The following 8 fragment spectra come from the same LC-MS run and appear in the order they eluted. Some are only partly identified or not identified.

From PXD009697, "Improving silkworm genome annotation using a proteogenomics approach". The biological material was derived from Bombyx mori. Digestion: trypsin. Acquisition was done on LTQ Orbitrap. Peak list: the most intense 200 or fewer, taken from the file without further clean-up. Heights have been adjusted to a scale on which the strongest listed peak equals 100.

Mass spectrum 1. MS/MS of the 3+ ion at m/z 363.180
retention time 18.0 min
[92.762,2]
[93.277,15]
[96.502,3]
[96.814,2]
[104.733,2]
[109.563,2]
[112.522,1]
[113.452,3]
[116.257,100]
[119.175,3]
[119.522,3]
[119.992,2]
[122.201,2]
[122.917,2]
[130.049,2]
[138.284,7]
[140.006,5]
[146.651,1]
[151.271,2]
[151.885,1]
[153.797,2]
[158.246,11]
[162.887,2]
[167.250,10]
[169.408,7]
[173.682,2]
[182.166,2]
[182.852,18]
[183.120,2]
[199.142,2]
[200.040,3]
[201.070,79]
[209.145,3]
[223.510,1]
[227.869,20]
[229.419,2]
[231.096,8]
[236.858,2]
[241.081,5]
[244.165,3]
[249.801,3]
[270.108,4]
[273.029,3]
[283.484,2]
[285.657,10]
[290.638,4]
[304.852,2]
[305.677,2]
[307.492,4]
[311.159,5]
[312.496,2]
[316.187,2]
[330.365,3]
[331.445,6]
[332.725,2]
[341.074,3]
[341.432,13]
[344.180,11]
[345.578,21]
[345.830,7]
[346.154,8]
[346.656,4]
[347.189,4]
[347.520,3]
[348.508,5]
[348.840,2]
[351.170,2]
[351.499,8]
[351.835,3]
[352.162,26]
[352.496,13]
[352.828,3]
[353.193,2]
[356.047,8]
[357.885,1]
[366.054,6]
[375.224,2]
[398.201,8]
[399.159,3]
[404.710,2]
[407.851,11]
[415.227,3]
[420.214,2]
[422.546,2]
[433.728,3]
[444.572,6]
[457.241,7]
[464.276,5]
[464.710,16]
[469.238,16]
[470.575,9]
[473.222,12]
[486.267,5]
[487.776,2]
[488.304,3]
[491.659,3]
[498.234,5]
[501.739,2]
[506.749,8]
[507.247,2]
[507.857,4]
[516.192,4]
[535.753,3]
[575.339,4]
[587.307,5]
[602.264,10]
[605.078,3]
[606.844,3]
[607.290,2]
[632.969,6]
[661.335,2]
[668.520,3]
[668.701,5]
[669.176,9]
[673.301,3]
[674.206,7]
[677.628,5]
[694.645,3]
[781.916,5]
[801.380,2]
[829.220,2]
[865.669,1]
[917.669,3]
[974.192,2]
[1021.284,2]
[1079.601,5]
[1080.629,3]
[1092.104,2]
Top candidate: TEIEEAKPNG (prob. 85%)
Formula: C45H74N12O19; Share of listed intensity explained: 12%; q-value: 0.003; Species: Bombyx mori; Measured neutral mass: 1086.518 Da; Cleavage: one end was not made by the enzyme; Residues whose order the peaks leave open: T1-E2, K7-N9
Interpreted peaks: 415.227 = y(4), 486.267 = y(5), 231.096 = b(2), 344.180 = b(3), 473.222 = b(4), 602.264 = b(5), 673.301 = b(6), 506.749 = b(9)²⁺, 270.108 = y(3)-NH3, 398.201 = y(4)-NH3, 469.238 = y(5)-NH3, 420.214 = y(8)-H2O²⁺, 498.234 = b(9)-NH3²⁺, 316.187 = a(3), 507.247 = b(9)²⁺+i

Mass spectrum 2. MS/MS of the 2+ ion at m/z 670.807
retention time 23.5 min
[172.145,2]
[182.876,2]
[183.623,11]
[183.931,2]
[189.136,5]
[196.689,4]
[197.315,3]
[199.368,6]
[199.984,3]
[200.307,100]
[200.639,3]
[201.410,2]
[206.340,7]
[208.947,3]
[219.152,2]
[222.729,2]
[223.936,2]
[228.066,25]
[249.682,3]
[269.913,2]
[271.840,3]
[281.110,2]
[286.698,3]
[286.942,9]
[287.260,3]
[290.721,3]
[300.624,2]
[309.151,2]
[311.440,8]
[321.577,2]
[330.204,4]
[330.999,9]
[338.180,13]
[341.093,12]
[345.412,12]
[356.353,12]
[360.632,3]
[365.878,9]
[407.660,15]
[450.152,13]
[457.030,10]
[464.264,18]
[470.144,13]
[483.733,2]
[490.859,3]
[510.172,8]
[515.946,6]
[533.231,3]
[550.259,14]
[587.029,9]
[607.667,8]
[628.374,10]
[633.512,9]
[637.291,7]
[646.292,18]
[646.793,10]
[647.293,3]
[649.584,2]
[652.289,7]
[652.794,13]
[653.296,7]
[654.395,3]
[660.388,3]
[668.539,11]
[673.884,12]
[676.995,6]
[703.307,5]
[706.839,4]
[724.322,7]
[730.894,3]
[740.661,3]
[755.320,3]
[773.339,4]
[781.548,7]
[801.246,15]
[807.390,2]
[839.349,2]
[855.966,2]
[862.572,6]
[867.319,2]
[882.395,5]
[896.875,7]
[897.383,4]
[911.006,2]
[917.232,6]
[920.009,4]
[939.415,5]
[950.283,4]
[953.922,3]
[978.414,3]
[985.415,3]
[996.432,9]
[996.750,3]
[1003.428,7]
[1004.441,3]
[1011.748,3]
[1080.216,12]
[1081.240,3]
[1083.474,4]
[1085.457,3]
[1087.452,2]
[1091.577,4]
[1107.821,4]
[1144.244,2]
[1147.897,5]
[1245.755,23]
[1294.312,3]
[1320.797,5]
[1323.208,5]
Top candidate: SGLSGGGTSSPDYR (prob. 90%)
Formula: C54H85N17O23; Share of listed intensity explained: 11%; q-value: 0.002; Species: Bombyx mori; Measured neutral mass: 1339.599 Da; Cleavage: one end was not made by the enzyme; Residues whose order the peaks leave open: S1-L3, G7-T8, P11-D12, Y13-R14
Interpreted peaks: 338.180 = y(2), 550.259 = y(4), 637.291 = y(5), 724.322 = y(6), 882.395 = y(8), 939.415 = y(9), 996.432 = y(10), 1083.474 = y(11), 1003.428 = b(12), 533.231 = y(4)-NH3, 978.414 = y(10)-H2O, 773.339 = b(10)-H2O, 985.415 = b(12)-H2O

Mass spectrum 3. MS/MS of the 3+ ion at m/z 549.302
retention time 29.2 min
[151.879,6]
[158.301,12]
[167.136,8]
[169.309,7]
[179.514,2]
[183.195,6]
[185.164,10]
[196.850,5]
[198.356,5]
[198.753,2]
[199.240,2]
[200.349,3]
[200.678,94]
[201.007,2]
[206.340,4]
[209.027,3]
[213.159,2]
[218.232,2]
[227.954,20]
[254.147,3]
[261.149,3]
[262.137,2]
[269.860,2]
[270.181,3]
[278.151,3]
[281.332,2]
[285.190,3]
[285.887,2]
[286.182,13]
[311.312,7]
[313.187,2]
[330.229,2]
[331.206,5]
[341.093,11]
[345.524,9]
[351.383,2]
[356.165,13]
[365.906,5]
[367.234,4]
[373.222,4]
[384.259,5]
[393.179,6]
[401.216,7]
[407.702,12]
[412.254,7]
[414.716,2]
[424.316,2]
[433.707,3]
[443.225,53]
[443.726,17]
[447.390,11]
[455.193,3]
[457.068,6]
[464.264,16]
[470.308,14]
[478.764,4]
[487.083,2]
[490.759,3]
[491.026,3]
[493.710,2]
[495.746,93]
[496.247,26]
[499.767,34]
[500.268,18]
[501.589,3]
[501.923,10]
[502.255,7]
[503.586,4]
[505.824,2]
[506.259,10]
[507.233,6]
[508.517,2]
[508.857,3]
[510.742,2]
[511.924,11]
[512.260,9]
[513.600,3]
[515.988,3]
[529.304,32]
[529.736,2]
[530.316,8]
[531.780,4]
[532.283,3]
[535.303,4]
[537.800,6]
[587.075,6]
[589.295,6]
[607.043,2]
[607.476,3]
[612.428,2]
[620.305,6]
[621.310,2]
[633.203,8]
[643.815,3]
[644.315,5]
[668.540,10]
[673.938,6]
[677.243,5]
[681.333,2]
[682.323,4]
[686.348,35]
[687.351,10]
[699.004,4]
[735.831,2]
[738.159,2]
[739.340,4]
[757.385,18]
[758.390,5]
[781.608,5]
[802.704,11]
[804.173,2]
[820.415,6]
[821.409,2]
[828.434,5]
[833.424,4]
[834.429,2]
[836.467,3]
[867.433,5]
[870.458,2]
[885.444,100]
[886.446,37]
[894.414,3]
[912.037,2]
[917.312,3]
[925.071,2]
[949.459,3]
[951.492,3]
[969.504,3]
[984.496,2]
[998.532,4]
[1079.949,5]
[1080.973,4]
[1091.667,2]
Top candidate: unknown
Measured neutral mass: 1644.884 Da

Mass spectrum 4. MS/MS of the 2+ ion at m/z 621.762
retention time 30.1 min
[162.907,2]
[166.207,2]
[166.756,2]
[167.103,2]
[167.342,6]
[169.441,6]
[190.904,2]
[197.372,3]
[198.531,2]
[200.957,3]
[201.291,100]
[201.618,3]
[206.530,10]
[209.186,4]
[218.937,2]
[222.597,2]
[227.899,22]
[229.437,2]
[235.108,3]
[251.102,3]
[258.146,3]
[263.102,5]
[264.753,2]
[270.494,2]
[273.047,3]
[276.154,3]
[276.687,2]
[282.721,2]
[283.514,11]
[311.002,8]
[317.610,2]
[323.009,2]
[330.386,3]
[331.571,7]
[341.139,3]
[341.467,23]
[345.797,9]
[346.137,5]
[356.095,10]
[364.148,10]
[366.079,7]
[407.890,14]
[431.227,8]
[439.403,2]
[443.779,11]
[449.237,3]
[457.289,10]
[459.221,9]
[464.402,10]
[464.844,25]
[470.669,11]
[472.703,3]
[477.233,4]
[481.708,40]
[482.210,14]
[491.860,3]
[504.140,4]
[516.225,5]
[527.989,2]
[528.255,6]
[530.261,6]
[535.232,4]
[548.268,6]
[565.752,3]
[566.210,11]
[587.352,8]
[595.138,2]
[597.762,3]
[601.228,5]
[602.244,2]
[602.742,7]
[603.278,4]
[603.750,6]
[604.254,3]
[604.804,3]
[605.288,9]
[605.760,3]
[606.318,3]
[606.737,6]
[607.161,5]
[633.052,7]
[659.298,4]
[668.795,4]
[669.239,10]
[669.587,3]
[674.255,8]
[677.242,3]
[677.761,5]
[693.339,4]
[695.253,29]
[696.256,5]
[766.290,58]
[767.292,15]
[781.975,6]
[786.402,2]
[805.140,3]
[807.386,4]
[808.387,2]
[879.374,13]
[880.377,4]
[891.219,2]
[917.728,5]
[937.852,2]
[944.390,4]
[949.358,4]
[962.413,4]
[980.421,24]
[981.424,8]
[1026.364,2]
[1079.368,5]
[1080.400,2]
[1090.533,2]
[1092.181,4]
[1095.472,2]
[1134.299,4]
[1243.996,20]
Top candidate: FN[+0.9840]TLAEC[+58.0055]EQ[+0.9840]K (prob. 90%)
Measured neutral mass: 1241.509 Da
Interpreted peaks: 276.154 = y(2), 566.210 = y(4), 695.253 = y(5), 766.290 = y(6), 879.374 = y(7), 980.421 = y(8), 263.102 = b(2), 364.148 = b(3), 477.233 = b(4), 548.268 = b(5), 258.146 = y(2)-H2O, 677.242 = y(5)-H2O, 962.413 = y(8)-H2O, 481.708 = y(8)-H2O²⁺, 346.137 = b(3)-H2O, 459.221 = b(4)-H2O, 530.261 = b(5)-H2O, 659.298 = b(6)-H2O, 949.358 = b(8)-H2O, 235.108 = a(2), 449.237 = a(4), 482.210 = y(8)-H2O²⁺+i, 696.256 = y(5)+i, 767.292 = y(6)+i, 880.377 = y(7)+i, 981.424 = y(8)+i

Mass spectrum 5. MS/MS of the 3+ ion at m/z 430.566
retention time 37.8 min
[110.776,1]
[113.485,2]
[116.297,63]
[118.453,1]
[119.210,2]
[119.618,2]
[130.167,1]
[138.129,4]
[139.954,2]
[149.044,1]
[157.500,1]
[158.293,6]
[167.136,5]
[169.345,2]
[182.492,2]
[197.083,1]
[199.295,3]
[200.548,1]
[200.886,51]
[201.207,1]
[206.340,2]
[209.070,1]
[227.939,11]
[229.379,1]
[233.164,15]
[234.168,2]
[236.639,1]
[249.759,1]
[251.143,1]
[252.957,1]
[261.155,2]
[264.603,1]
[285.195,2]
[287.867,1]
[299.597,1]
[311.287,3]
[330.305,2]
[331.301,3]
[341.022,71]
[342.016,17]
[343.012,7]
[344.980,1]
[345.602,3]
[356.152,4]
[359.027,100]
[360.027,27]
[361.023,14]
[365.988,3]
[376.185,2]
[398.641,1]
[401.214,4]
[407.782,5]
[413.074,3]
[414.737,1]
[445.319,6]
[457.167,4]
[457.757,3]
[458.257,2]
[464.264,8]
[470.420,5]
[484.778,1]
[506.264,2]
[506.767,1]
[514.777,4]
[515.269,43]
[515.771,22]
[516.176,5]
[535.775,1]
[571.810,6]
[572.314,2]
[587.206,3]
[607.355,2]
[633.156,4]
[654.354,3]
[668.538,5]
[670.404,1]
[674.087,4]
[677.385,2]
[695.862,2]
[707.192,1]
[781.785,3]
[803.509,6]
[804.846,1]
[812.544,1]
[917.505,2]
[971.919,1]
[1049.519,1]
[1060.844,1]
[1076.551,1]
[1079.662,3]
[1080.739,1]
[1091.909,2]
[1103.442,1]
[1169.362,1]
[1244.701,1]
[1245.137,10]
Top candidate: not identified
Measured neutral mass: 1288.676 Da

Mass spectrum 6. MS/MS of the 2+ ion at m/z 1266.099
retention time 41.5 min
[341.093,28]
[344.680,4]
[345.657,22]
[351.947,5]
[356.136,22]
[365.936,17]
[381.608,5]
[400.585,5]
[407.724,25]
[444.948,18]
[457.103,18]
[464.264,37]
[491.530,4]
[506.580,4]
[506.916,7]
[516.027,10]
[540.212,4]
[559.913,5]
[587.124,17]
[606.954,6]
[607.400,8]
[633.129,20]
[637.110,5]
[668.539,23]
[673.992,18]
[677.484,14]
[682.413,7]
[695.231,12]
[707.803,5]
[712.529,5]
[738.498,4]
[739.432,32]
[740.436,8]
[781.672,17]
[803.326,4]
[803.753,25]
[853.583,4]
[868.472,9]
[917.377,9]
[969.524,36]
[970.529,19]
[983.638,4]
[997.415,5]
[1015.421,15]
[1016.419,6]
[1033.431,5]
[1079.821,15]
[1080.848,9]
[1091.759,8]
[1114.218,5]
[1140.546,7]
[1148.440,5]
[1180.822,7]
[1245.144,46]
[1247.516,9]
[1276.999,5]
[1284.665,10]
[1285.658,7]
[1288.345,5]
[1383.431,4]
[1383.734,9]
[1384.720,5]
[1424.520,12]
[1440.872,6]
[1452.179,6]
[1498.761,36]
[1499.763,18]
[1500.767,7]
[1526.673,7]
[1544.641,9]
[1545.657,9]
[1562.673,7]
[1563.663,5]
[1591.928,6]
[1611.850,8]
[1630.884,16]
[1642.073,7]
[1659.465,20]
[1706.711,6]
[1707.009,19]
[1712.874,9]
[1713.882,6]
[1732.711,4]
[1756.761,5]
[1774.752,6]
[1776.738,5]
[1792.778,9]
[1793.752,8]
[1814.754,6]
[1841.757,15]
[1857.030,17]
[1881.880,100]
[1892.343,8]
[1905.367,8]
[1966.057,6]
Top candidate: SDDAETEATLDVDTVTEGPVQ[Deamidated]PIK (prob. 80%)
Measured neutral mass: 2530.183 Da
Interpreted peaks: 682.413 = y(6), 739.432 = y(7), 868.472 = y(8), 969.524 = y(9), 1284.665 = y(12), 1383.734 = y(13), 1498.761 = y(14), 1611.850 = y(15), 1712.874 = y(16), 1033.431 = b(10), 1148.440 = b(11), 1247.516 = b(12), 1562.673 = b(15), 1792.778 = b(17), 1015.421 = b(10)-H2O, 1544.641 = b(15)-H2O, 1774.752 = b(17)-H2O, 740.436 = y(7)+i, 970.529 = y(9)+i, 1016.419 = b(10)-H2O+i, 1285.658 = y(12)+i, 1499.763 = y(14)+i, 1500.767 = y(14)+2i, 1545.657 = b(15)-H2O+i, 1713.882 = y(16)+i

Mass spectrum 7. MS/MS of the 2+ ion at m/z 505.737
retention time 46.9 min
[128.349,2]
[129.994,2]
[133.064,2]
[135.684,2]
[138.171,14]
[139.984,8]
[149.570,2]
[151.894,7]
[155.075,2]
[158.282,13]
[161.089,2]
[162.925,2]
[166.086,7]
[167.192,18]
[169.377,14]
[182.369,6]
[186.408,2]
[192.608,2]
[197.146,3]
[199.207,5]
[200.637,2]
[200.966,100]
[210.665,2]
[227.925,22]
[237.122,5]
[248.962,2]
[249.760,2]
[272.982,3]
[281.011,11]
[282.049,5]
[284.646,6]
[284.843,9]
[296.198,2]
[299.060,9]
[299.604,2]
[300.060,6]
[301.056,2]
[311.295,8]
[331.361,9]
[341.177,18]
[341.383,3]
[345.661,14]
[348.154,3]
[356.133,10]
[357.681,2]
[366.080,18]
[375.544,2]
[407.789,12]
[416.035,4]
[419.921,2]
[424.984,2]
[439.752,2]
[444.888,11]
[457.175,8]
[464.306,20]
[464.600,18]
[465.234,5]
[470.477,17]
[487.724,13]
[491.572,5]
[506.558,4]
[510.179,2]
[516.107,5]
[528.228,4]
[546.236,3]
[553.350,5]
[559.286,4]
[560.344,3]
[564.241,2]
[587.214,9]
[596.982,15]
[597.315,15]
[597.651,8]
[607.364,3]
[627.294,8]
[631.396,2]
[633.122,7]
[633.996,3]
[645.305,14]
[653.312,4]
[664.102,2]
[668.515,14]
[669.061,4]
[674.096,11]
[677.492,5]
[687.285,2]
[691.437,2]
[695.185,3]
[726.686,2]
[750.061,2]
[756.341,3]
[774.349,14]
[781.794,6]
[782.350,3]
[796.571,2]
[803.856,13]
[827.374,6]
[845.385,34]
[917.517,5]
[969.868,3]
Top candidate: DLESTVEAF (prob. 85%)
Formula: C44H67N9O18; Share of listed intensity explained: 15%; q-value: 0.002; Measured neutral mass: 1009.459 Da; Cleavage: one end was not made by the enzyme; Residues whose order the peaks leave open: D1-L2, S4-T5
Interpreted peaks: 166.086 = y(1), 237.122 = y(2), 465.234 = y(4), 653.312 = y(6), 782.350 = y(7), 546.236 = b(5), 645.305 = b(6), 774.349 = b(7), 845.385 = b(8), 348.154 = y(3)-H2O, 528.228 = b(5)-H2O, 627.294 = b(6)-H2O, 756.341 = b(7)-H2O, 827.374 = b(8)-H2O

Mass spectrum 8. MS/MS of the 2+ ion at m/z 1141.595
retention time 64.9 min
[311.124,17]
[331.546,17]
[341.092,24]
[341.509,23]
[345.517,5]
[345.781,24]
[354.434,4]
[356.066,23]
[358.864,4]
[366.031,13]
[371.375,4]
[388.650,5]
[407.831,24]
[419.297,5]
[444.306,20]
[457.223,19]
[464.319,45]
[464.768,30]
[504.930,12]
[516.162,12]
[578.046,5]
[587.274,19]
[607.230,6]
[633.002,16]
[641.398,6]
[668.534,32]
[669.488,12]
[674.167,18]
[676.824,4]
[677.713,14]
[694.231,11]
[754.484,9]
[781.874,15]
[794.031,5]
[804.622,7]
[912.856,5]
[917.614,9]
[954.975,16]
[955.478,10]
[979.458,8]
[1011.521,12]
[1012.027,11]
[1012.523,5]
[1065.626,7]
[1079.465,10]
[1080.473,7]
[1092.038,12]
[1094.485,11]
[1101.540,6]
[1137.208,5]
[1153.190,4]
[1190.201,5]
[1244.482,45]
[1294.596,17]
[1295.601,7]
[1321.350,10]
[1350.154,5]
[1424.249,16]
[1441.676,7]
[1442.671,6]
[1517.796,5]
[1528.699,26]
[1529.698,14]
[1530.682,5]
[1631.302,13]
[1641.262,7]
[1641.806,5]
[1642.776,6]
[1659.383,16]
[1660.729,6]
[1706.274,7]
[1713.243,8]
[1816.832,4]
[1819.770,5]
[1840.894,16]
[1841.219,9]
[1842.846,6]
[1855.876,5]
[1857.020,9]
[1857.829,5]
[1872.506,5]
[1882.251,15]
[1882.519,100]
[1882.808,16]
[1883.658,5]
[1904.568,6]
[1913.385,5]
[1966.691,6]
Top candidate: FILGPLLSFSLDSETQ[Deamidated]SQ[Deamidated]LGK (prob. 80%)
Measured neutral mass: 2281.175 Da
Interpreted peaks: 979.458 = y(9), 1094.485 = y(10), 1294.596 = y(12), 1441.676 = y(13), 1528.699 = y(14), 1641.806 = y(15), 954.975 = y(18)²⁺, 1011.521 = y(19)²⁺, 641.398 = b(6), 754.484 = b(7), 955.478 = y(18)²⁺+i, 1012.027 = y(19)²⁺+i, 1012.523 = y(19)²⁺+2i, 1295.601 = y(12)+i, 1442.671 = y(13)+i, 1529.698 = y(14)+i